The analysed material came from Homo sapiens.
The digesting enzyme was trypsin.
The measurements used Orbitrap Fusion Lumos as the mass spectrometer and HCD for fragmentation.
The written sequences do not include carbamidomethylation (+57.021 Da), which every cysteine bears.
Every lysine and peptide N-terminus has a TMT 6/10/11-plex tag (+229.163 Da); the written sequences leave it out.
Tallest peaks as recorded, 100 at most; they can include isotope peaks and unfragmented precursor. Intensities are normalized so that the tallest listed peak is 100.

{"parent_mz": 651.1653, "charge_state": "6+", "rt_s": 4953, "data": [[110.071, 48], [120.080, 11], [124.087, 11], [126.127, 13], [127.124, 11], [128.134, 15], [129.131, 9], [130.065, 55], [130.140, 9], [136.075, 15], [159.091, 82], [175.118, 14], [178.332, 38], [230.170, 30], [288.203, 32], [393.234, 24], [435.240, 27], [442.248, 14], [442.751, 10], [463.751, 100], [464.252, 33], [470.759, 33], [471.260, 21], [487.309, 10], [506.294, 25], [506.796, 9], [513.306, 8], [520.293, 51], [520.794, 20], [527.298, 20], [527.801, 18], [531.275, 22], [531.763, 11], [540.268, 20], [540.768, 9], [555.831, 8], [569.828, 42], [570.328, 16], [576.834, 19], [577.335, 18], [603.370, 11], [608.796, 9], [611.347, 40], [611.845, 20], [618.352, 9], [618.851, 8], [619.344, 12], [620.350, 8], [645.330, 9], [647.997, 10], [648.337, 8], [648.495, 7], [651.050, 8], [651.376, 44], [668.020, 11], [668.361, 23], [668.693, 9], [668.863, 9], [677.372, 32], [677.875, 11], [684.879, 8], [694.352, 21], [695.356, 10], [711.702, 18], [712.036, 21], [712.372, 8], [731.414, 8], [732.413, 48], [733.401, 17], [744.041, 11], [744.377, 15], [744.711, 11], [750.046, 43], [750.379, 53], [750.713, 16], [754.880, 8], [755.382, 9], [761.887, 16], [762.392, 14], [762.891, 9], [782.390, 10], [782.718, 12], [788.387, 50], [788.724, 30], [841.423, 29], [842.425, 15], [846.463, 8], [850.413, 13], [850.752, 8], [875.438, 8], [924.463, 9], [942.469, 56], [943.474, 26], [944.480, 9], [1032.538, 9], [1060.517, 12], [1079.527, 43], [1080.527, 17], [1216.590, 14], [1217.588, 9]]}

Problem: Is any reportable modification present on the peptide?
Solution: The answer is no.

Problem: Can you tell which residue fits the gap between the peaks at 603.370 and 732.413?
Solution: The residue mass of glutamate (E) is 129.043, which matches the gap of 129.043.

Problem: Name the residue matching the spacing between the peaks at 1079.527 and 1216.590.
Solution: It works out to 137.063, which fits histidine (H) (residue mass 137.059).

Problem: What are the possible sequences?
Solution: YPIEHGIVTNWDDMEKIWHHTFYNELR
Confidence: almost certain

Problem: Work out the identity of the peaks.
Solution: 175.118 y1+ | 288.203 y2+ | 694.352 y5+ | 841.423 y6+ | 942.469 y7+ | 1079.527 y8+ | 540.268 y8++ | 1216.590 y9+ | 608.796 y9++ | 668.020 y13+++ | 711.702 y14+++ | 750.046 y15+++ | 788.387 y16+++ | 850.413 y17+++ | 393.234 b1+ | 603.370 b3+ | 732.413 b4+ | 435.240 b5++ | 463.751 b6++ | 520.293 b7++ | 569.828 b8++ | 677.372 b10++ | 924.463 y7-H2O+ | 611.347 b9-H2O++ | 668.361 b10-H2O++ | 487.309 EK internal | 618.352 MEK internal | 110.071 imm. H | 120.080 imm. F | 136.075 imm. Y | 159.091 imm. W | 230.170 whole tag | 126.127 reporter ion | 127.124 reporter ion | 128.134 reporter ion | 129.131 reporter ion | 130.140 reporter ion | 464.252 b6++ iso1 | 520.794 b7++ iso1 | 540.768 y8++ iso1 | 570.328 b8++ iso1 | 611.845 b9-H2O++ iso1 | 668.863 b10-H2O++ iso1 | 677.875 b10++ iso1 | 695.356 y5+ iso1 | 712.036 y14+++ iso1 | 712.372 y14+++ iso2 | 750.379 y15+++ iso1 | 750.713 y15+++ iso2 | 788.724 y16+++ iso1 | 842.425 y6+ iso1 | 850.752 y17+++ iso1 | 943.474 y7+ iso1 | 944.480 y7+ iso2 | 1080.527 y8+ iso1 | 1217.588 y9+ iso1

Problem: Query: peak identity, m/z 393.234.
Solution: The signal at m/z 393.234 is annotated b1+: the first residue (Y), charge 1+.

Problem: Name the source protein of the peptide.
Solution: Actin, cytoplasmic 2 (ACTG1, P63261), residues 69 to 95 (shared; other genes: 1).

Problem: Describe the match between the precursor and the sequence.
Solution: Calculated m/z 651.1648 implies an error of +0.8 ppm.

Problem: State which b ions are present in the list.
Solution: b1, b3, b4, b5, b6, b7, b8 and b10.